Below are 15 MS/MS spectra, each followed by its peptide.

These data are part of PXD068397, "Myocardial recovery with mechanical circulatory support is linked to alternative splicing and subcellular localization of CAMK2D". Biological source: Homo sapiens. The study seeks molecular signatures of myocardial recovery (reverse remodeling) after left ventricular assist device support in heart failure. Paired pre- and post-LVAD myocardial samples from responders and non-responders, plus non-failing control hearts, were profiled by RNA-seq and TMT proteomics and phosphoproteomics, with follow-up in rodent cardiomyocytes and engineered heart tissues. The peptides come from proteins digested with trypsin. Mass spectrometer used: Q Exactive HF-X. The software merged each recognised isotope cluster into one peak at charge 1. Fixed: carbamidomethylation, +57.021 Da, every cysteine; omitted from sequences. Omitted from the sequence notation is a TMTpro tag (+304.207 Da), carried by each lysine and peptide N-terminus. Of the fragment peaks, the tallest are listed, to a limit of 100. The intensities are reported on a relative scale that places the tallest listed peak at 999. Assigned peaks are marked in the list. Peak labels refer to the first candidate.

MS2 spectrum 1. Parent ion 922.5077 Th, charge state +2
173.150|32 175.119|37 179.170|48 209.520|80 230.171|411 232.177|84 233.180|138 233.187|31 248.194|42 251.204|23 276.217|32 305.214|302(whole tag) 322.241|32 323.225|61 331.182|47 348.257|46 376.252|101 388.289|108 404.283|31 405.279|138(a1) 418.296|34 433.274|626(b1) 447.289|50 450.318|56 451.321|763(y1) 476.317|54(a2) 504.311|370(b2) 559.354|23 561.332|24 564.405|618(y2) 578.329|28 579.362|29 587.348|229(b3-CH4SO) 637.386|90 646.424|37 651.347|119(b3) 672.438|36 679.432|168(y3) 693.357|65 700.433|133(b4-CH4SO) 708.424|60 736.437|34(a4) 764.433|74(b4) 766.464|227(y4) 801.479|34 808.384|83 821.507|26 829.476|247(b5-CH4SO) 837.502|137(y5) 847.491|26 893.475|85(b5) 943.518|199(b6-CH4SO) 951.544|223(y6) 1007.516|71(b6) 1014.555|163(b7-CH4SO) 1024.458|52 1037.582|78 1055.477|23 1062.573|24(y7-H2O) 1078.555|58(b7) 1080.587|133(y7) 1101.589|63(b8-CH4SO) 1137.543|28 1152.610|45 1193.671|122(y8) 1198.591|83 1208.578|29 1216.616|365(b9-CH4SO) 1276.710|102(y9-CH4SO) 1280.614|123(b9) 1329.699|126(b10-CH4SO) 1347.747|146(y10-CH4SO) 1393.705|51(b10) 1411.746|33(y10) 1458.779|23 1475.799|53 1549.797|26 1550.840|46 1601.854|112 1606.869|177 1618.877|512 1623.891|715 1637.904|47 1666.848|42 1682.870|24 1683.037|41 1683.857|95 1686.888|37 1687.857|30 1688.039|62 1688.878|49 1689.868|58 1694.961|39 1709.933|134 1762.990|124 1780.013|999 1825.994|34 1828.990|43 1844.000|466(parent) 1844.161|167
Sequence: QAM[Oxidation]LENASDIK - confident, 99%

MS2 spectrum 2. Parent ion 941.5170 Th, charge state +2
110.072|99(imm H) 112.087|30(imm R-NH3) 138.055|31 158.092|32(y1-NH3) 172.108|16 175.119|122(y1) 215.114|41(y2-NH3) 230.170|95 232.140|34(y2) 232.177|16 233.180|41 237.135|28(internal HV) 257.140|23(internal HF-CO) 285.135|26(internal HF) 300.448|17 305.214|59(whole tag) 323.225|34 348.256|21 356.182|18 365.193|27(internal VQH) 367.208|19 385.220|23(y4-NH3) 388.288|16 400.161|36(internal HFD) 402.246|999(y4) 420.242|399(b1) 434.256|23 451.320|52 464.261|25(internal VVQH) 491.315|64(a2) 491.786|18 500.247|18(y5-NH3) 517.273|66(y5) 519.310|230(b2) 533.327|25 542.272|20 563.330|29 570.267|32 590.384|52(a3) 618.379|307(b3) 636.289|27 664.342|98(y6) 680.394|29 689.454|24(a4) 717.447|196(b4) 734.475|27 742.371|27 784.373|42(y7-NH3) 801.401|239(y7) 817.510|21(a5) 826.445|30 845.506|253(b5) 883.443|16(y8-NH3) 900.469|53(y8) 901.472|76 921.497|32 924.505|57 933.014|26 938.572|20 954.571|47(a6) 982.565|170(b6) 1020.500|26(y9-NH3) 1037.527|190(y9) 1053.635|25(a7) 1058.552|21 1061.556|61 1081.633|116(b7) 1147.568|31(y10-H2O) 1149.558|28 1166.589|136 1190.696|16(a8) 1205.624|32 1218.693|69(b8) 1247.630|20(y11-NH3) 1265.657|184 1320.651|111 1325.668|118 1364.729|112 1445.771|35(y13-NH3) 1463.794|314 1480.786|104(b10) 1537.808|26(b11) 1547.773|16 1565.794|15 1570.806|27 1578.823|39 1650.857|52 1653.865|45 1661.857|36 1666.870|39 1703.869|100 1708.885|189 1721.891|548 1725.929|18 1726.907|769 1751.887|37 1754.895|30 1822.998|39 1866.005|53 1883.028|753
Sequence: DVVVQHVHFDGLGR - confident, 99%

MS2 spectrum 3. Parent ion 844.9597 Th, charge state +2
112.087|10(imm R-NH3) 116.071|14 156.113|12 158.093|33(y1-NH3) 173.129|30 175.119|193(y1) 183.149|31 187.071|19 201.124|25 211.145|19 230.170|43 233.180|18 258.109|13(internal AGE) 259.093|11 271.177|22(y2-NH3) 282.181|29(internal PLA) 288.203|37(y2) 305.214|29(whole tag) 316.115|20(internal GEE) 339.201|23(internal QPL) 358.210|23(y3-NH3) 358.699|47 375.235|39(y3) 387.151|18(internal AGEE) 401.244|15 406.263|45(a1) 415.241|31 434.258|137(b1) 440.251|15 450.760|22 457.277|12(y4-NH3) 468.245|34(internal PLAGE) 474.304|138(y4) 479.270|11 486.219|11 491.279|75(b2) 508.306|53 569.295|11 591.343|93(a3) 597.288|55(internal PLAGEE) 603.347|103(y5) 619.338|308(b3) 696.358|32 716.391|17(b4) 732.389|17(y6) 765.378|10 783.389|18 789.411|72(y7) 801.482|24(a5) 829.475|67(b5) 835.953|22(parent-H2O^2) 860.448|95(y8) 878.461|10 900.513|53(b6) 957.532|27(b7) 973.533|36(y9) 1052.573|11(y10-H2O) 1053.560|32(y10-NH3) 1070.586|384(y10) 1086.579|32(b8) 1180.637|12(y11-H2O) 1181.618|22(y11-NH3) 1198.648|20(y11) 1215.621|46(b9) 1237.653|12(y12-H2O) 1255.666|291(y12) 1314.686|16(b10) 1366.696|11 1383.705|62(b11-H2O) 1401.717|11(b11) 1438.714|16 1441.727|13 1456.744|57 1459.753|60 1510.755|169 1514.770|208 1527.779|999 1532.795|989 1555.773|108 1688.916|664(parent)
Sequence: EGQPLAGEEVSIR - confident, 99%

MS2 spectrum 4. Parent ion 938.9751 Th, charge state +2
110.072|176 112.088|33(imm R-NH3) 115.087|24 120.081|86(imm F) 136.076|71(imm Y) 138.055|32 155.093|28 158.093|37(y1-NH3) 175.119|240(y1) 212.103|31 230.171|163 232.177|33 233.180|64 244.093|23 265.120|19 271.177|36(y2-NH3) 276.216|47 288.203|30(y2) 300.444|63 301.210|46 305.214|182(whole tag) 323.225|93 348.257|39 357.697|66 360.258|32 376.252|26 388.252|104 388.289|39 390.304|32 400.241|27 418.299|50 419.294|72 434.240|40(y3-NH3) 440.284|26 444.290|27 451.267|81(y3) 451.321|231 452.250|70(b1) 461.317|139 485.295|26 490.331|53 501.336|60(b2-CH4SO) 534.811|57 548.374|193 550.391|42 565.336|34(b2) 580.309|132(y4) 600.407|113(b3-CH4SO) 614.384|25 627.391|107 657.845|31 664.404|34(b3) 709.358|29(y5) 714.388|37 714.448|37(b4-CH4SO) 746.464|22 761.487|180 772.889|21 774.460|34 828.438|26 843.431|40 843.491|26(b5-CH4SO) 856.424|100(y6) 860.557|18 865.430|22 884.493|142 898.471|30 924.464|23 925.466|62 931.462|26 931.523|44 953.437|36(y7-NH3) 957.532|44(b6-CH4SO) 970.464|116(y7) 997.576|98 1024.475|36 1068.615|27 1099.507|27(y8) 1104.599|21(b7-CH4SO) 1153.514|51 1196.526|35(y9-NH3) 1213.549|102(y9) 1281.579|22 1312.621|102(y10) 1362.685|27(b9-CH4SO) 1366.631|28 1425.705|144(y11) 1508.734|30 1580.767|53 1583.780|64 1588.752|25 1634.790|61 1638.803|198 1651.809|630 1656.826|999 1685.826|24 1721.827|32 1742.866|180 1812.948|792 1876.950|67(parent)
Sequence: M[Oxidation]LVNENFEEYLR - confident, 99%

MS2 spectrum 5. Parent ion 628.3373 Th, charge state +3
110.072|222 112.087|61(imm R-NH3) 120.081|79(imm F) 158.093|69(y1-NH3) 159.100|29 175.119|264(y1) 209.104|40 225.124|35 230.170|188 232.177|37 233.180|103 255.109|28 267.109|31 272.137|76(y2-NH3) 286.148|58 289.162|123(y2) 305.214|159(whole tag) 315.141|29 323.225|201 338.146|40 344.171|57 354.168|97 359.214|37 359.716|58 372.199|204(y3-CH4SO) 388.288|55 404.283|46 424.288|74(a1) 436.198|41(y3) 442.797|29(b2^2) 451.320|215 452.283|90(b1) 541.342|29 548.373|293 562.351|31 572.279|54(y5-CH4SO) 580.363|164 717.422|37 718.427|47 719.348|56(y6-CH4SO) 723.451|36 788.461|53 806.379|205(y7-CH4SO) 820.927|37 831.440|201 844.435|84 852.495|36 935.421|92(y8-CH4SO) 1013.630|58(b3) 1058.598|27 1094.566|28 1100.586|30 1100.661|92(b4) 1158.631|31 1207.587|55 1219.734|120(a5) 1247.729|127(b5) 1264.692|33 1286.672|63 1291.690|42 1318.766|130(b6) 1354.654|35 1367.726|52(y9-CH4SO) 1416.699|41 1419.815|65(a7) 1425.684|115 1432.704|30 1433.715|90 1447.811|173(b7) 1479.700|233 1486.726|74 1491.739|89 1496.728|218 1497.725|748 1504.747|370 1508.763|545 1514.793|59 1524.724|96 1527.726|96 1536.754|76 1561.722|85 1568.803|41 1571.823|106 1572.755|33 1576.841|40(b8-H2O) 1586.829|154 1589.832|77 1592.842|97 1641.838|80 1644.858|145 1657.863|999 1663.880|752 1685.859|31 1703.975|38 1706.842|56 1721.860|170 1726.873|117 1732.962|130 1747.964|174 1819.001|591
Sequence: FKESFAEM[Oxidation]NR - fairly confident, 90%

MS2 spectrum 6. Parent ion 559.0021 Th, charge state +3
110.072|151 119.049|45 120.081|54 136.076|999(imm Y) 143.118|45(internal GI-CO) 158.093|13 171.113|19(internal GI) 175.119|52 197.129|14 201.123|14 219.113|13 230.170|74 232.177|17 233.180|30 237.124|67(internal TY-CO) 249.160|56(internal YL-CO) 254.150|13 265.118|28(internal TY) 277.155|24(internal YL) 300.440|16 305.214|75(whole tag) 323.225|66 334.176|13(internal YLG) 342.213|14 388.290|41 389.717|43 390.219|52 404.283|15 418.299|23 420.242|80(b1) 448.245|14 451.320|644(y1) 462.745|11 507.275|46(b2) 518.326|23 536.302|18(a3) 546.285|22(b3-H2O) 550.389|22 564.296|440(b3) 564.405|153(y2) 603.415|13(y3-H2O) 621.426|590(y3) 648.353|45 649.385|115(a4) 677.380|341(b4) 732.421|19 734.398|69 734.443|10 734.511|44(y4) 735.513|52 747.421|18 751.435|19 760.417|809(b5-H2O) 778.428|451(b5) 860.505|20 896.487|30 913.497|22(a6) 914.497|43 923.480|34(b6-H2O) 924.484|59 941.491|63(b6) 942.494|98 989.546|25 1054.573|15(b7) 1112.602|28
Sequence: DSGITYLGIK - confident, 99%

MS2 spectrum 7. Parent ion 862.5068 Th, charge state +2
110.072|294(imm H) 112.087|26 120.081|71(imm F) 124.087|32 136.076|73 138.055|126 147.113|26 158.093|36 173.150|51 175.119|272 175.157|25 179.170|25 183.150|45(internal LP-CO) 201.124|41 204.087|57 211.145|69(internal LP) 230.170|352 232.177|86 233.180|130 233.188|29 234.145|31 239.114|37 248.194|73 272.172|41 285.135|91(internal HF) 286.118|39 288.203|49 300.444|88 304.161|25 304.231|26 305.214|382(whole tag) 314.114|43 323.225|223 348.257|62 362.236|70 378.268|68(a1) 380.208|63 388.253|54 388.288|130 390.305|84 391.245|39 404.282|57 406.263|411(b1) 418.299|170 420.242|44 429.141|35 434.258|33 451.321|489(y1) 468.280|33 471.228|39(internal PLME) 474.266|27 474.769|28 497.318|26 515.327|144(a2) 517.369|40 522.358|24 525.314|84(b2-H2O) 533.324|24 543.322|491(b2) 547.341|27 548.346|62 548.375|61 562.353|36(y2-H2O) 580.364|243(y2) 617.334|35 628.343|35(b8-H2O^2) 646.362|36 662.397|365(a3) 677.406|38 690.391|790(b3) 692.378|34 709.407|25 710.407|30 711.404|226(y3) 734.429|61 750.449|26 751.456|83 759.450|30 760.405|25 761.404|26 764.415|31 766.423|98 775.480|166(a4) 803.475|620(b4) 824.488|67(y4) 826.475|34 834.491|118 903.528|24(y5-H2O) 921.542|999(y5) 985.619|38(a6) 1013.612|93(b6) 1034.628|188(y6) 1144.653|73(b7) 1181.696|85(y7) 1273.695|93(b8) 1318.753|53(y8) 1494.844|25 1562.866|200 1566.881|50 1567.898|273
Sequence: THFLPLMEK - confident, 99%

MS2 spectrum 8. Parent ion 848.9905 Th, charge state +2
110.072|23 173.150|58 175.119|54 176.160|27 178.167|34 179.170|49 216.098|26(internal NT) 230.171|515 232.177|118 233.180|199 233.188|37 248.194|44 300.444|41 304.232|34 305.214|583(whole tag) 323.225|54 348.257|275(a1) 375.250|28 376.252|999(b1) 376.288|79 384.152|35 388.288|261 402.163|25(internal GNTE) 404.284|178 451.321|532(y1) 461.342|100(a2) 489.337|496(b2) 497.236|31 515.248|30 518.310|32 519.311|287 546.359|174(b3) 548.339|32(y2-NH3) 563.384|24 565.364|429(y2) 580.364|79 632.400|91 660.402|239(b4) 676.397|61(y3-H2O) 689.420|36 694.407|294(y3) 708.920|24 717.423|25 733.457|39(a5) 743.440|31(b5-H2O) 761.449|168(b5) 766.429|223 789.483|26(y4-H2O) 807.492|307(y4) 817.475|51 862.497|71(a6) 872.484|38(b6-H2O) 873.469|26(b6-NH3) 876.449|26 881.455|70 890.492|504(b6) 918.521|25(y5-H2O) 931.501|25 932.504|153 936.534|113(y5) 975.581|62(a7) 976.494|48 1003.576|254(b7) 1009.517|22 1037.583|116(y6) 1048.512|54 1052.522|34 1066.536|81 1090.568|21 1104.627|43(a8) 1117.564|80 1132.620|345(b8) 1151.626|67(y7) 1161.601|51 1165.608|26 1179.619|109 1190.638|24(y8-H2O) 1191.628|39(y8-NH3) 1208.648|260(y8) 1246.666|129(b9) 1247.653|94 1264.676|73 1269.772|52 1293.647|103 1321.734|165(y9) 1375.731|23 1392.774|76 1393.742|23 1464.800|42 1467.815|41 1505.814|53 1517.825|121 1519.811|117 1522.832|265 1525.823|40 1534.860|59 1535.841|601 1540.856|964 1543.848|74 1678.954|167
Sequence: AIGNTELENK - confident, 99%

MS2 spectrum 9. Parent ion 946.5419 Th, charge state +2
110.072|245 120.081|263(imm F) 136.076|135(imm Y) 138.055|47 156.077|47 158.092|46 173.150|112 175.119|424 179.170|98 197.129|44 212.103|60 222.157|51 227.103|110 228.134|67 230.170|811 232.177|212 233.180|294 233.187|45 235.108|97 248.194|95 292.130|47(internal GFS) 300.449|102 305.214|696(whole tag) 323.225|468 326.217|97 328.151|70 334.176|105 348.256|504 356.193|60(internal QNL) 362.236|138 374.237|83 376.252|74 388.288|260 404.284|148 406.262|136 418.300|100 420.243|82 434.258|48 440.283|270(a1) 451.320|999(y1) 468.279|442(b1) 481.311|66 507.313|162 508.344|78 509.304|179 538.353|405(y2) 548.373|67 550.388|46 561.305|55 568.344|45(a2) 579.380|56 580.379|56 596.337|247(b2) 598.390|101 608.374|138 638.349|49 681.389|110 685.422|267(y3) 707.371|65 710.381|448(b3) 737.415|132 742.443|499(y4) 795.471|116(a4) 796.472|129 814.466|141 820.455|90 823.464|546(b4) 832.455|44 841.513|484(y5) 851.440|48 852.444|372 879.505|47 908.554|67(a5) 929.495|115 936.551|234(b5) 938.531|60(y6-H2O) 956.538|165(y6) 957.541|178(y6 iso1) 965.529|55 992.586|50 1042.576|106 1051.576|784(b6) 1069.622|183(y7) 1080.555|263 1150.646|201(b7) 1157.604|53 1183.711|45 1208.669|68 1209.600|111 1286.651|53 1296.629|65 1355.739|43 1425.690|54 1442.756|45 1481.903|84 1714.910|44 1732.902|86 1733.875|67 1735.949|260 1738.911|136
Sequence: YQNLIDVGFSK - confident, 99%

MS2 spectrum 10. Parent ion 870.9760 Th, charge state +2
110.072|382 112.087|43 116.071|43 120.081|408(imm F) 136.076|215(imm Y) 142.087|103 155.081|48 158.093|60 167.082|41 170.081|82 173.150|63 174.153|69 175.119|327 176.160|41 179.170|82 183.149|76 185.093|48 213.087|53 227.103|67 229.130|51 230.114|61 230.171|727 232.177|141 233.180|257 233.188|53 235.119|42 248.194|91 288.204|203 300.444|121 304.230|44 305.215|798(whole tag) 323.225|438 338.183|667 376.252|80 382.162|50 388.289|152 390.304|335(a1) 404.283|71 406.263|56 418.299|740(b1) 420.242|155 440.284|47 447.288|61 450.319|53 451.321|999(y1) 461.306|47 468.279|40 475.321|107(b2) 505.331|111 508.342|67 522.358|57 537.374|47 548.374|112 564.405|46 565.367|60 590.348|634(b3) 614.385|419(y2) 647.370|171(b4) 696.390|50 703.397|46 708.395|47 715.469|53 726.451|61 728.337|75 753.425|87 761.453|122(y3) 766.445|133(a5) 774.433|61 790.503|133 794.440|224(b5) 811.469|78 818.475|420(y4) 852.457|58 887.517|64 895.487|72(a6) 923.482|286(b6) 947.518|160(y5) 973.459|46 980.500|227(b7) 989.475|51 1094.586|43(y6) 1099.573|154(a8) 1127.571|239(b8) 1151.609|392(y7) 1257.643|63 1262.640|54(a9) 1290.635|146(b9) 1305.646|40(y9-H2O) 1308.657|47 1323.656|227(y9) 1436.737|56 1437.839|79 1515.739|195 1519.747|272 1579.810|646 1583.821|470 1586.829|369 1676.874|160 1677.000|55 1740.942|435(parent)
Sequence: LGDGFEGFYK - confident, 99%

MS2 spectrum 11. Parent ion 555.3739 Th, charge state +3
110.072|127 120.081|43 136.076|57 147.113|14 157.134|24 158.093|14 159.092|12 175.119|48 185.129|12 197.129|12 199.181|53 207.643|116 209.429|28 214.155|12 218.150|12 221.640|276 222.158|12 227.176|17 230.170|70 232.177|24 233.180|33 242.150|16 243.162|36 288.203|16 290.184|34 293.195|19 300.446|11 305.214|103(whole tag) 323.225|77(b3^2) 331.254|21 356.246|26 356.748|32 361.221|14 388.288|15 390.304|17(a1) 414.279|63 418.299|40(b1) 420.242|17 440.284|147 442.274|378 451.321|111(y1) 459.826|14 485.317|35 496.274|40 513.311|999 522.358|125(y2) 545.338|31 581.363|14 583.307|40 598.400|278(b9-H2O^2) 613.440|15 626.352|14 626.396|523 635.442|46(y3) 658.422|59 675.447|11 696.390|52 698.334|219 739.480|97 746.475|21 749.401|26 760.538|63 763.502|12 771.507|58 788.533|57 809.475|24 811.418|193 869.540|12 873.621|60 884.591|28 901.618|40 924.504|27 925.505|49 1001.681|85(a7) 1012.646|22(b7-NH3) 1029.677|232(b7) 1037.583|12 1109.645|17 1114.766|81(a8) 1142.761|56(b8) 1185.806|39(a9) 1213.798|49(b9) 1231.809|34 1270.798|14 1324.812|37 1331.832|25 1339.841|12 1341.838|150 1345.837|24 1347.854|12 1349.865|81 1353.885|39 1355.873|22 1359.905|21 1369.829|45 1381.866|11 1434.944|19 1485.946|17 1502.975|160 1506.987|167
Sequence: LRALTLGLAK - fairly confident, 90%

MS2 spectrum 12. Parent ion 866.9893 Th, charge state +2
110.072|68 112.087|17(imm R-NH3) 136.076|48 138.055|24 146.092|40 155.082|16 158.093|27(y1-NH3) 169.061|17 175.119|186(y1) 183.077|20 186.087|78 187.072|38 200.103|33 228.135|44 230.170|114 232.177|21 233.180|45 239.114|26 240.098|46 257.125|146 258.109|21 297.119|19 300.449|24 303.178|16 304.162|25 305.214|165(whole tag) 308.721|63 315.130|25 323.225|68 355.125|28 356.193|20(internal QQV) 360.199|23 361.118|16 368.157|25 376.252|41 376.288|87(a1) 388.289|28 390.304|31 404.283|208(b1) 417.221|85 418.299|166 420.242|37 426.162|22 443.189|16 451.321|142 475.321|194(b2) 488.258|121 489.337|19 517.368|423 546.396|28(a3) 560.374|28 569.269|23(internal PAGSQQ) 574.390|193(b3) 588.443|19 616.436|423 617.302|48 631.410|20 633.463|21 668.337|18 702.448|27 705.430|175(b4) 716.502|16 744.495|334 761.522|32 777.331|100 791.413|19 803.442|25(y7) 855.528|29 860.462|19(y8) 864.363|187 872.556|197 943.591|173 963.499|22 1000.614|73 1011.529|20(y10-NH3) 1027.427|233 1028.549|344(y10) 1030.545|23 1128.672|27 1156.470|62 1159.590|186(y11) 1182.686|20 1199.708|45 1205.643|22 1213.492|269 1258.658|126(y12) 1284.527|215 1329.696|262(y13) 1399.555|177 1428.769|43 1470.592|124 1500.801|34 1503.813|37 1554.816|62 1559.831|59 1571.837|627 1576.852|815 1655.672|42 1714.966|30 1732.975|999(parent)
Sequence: VAVMPAGSQQVSVR - confident, 99%

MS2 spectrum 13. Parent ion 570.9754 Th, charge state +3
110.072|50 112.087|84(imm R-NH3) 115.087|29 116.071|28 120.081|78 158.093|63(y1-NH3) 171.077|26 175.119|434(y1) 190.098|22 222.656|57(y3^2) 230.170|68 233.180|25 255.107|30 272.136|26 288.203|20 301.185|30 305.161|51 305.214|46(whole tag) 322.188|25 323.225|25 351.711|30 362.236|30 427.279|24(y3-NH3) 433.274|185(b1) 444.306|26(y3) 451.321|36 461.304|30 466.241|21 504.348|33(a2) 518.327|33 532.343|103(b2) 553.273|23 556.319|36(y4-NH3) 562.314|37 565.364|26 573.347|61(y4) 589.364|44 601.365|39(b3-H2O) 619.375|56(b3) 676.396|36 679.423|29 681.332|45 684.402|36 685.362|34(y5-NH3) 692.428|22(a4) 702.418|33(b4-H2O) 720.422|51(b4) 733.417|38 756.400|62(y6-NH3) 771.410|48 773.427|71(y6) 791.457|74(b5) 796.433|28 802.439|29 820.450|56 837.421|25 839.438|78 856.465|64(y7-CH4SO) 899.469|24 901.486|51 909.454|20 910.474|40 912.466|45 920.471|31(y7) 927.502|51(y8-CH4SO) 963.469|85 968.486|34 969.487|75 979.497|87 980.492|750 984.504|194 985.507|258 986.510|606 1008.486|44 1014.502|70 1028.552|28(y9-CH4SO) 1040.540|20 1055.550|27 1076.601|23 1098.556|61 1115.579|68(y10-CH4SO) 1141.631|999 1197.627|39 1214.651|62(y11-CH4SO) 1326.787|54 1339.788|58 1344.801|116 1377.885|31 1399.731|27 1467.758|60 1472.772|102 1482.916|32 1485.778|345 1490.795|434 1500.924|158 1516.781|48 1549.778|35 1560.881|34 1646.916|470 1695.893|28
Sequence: QVSTAM[Oxidation]AEEIRR - confident, 99%

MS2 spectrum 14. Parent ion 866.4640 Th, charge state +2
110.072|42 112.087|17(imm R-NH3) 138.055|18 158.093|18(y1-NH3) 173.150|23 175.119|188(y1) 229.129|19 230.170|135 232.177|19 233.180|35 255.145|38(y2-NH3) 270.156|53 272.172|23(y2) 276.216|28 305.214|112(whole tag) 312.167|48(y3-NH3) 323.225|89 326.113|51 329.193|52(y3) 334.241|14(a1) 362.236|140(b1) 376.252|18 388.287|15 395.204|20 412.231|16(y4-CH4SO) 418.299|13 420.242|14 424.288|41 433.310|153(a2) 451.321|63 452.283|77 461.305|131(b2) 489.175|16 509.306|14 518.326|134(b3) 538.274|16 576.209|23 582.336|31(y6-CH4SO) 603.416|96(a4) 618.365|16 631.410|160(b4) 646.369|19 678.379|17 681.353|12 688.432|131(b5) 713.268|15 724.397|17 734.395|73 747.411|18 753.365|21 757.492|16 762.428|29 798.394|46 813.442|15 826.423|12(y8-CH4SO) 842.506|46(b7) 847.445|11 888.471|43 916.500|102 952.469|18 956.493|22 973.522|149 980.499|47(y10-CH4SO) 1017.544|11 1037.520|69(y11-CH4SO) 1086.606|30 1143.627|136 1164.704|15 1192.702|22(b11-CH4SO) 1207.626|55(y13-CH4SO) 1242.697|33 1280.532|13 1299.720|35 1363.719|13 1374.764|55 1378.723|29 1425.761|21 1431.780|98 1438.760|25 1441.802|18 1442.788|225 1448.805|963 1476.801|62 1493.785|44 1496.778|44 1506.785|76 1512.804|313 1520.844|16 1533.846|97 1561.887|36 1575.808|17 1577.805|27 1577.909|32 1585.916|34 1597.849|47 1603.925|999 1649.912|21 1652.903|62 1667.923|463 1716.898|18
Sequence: GVGLGPGPM[Oxidation]GLM[Oxidation]GPR - confident, 99%

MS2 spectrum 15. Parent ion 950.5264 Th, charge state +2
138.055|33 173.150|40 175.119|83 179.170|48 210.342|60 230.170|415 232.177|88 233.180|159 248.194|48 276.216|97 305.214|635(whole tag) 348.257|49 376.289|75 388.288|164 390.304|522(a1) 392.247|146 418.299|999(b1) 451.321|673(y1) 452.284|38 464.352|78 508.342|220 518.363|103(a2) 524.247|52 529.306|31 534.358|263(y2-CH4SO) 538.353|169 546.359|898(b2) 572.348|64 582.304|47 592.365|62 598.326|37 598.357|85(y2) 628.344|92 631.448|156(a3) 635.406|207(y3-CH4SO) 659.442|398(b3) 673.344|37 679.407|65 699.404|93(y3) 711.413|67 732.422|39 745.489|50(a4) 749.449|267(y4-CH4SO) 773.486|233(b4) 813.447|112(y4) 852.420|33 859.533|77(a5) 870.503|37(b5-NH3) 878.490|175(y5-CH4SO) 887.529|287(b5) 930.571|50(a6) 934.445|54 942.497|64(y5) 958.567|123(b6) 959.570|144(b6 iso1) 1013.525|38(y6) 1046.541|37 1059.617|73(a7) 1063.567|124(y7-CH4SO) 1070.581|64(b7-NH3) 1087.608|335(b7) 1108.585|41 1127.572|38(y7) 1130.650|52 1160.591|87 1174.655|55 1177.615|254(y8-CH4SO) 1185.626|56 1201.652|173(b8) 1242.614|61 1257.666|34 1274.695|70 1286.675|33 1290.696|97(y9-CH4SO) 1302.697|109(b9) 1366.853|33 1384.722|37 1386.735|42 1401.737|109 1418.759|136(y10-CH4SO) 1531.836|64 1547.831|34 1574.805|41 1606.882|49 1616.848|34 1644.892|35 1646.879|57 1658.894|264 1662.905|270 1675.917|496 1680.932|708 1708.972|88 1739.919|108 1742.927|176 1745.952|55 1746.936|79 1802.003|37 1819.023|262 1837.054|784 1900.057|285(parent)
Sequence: IQINNAENTM[Oxidation]K - confident, 99%